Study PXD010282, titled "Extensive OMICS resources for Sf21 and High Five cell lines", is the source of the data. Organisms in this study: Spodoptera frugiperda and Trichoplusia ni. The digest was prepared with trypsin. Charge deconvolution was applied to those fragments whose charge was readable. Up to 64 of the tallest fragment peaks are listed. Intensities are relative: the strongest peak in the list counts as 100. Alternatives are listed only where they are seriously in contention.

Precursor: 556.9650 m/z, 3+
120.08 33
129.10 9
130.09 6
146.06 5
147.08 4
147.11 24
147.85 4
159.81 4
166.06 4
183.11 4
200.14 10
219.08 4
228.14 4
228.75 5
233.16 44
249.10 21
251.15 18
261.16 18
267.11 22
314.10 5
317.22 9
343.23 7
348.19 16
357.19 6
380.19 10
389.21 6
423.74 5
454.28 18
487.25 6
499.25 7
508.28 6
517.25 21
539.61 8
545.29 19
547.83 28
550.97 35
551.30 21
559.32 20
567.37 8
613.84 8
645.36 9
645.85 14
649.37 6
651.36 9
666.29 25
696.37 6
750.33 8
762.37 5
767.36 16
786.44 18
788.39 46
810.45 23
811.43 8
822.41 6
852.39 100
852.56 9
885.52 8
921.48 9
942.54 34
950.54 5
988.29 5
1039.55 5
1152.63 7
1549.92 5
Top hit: EHIHLTQNELHGLK
P(correct): 0.99
Mods: none
Molecular formula: C73H117N23O22
Theoretical neutral mass: 1667.8744 Da
Precursor error: -0.7 ppm
Share of listed intensity explained: 30%
Backbone bonds with an ion: 10 of 13
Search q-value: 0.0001
Species: Trichoplusia ni
Measured neutral mass: 1667.873 Da
Residues the ladder does not order: E1-H2, T6-Q7, G12-L13
Peak identities: 129.10: y1-H2O | 130.09: y1-NH3 | 147.11: y1 | 249.10: b2-H2O | 267.11: b2 | 317.22: y3 | 357.19: b6-H2O++ | 380.19: b3 | 454.28: y4 | 487.25: b8++ | 517.25: b4 | 550.97: precursor-H2O+++ | 551.30: precursor-NH3+++ | 567.37: y5 | 645.36: y11++ | 810.45: y7 | 921.48: y8-NH3 | 1039.55: y9 | 1152.63: y10